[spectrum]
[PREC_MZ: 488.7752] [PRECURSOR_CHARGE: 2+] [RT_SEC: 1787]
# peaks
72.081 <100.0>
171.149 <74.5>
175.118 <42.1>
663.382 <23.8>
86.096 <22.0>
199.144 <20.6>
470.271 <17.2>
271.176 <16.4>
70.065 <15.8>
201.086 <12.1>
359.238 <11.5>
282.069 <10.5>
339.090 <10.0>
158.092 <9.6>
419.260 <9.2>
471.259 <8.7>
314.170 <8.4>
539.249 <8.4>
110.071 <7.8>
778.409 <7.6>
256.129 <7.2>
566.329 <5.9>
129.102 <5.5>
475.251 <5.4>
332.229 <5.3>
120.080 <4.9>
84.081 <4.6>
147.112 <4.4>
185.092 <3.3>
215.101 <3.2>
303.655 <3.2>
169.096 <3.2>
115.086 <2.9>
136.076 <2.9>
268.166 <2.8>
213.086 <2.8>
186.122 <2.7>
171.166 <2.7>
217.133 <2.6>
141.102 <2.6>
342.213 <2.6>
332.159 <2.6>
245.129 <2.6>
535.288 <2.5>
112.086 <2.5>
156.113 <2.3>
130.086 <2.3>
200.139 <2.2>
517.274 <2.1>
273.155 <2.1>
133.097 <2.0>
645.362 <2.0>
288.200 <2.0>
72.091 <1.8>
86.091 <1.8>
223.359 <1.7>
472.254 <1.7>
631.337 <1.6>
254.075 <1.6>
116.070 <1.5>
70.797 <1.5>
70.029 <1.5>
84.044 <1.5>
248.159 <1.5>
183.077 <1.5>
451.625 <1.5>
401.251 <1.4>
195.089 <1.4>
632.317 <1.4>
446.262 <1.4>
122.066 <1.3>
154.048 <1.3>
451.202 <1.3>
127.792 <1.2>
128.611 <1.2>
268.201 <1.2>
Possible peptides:
- VVDPFSK[Carbamidomethyl]K: probable, 90%
Modifications: carbamidomethylation on K7
Formula: C45H73N11O13
Precursor mass error: -3.2 ppm
Intensity explained: 55%
Source protein: Small ribosomal subunit protein eS1 (RPS3A, P61247)
Residues: 21-28
Protein's organism: Homo sapiens
Order not fixed by the main ion series: none
Fragment annotation: 70.065 immonium P, 72.081 immonium V, 84.081 immonium K-NH3, 120.080 immonium F, 129.102 y1-H2O, 130.086 y1-NH3, 147.112 y1, 171.149 a2, 185.092 int(DP-CO), 199.144 b2, 213.086 int(DP), 215.101 int(VD), 217.133 int(PF-CO), 245.129 int(PF), 273.155 int(SK[Carbamidomethyl]), 314.170 b3, 332.159 int(PFS), 332.229 y2, 401.251 y3-H2O, 419.260 y3, 517.274 int(PFSK[Carbamidomethyl]), 566.329 y4, 663.382 y5, 778.409 y6

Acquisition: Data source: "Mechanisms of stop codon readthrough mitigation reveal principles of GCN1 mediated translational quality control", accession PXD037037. Species listed for the study: Caenorhabditis elegans and Homo sapiens. Proteins were cut into peptides with trypsin. Setup: Q Exactive HF, HCD.